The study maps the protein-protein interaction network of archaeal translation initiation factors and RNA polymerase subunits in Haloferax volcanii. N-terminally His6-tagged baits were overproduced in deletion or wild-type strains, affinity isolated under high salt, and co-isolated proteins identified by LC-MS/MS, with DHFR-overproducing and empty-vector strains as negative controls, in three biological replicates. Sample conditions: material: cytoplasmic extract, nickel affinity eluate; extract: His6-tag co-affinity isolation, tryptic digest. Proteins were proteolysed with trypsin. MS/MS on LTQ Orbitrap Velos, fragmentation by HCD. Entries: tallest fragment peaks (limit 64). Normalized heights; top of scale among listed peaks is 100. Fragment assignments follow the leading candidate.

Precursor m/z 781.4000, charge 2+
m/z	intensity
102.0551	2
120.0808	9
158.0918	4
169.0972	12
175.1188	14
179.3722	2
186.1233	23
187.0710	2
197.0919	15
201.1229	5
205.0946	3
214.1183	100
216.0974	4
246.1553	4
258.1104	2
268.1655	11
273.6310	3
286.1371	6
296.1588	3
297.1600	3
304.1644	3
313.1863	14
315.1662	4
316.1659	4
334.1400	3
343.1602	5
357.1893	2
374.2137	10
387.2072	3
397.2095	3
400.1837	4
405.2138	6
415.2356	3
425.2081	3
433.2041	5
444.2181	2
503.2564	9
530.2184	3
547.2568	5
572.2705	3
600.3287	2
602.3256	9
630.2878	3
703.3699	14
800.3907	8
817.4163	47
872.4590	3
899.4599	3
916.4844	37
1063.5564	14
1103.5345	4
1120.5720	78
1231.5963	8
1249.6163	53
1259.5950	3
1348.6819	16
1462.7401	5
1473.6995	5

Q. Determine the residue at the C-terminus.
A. It is arginine (R).

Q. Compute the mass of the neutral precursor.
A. It comes to 1560.785 Da, via (m/z − 1.00728) × 2.

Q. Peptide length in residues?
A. The peptide is 14 residues long.

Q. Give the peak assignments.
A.
175.1188,y1 +R
246.1553,y2 +A
374.2137,y3 +Q
503.2564,y4 +E
602.3256,y5 +V
703.3699,y6 +T
817.4163,y7 +N
916.4844,y8 +V
1063.5564,y9 +F
1120.5720,y10 +G
1249.6163,y11 +E
1348.6819,y12 +V
214.1183,b2 +VN
313.1863,b3 +V
158.0918,y1-NH3
357.1893,y3-NH3
800.3907,y7-NH3
899.4599,y8-NH3
1231.5963,y11-H2O
197.0919,b2-NH3
296.1588,b3-NH3
186.1233,a2
187.0710,int. EG
201.1229,int. TV
205.0946,int. GF
216.0974,int. NT
258.1104,int. EQ
286.1371,int. VEG
304.1644,int. GFV
315.1662,int. VNT
334.1400,int. EGF
343.1602,int. NVE
400.1837,int. NVEG
433.2041,int. VEGF
102.0551,E immonium
120.0808,F immonium

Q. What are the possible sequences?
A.
- VNVEGFVNTVEQAR	99%

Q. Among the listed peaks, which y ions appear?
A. y1, y2, y3, y4, y5, y6, y7, y8, y9, y10, y11 and y12.

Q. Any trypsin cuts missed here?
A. No, none.

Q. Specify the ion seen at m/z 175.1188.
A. Assignment for m/z 175.1188: y1, i.e. the last residue (R), charge 1+.